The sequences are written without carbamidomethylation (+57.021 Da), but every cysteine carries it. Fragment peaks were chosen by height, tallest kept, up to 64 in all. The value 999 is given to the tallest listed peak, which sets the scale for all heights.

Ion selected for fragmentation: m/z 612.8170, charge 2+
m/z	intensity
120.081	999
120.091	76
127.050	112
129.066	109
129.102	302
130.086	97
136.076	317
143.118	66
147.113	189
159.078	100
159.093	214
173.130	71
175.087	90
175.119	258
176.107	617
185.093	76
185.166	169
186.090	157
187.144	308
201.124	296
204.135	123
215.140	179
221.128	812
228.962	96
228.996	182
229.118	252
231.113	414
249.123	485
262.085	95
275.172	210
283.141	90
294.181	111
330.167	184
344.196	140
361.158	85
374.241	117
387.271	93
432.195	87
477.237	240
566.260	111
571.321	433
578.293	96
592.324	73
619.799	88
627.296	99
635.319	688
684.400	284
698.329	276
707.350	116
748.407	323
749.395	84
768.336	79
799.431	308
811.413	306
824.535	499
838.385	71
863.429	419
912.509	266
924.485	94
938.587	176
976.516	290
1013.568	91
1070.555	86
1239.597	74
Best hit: FTLDIGGM(ox)VAGK - 0.99
Calculated mass: 1223.6220 Da
Precursor error: -2.1 ppm
Share of listed intensity explained: 59%
Bonds covered: 9 of 11
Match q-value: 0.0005
Precursor neutral mass: 1223.619 Da
Fragment matches:
| m/z | ion |
|---|---|
| 147.113 | y1 |
| 204.135 | y2 |
| 275.172 | y3 |
| 374.241 | y4 |
| 578.293 | y6 |
| 635.319 | y7 |
| 748.407 | y8 |
| 863.429 | y9 |
| 976.516 | y10 |
| 249.123 | b2 |
| 477.237 | b4 |
| 129.102 | y1-H2O |
| 130.086 | y1-NH3 |
| 571.321 | y7-CH4SO |
| 799.431 | y9-CH4SO |
| 1013.568 | y11-CH4SO |
| 231.113 | b2-H2O |
| 344.196 | b3-H2O |
| 221.128 | a2 |
| 129.066 | AG internal |
| 187.144 | TL-CO internal |
| 201.124 | LD-CO internal |
| 215.140 | TL internal |
| 229.118 | LD internal |
| 262.085 | GGM(ox) internal |
| 330.167 | TLD internal |
| 361.158 | GGM(ox)V internal |
| 120.081 | immonium F |

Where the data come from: Recorded for this sample: organism: Metallosphaera javensis; material: whole cells; treatment: none (host monoculture). Enzyme: trypsin. Peptides were fragmented with HCD and the spectra were recorded on Orbitrap Exploris 480.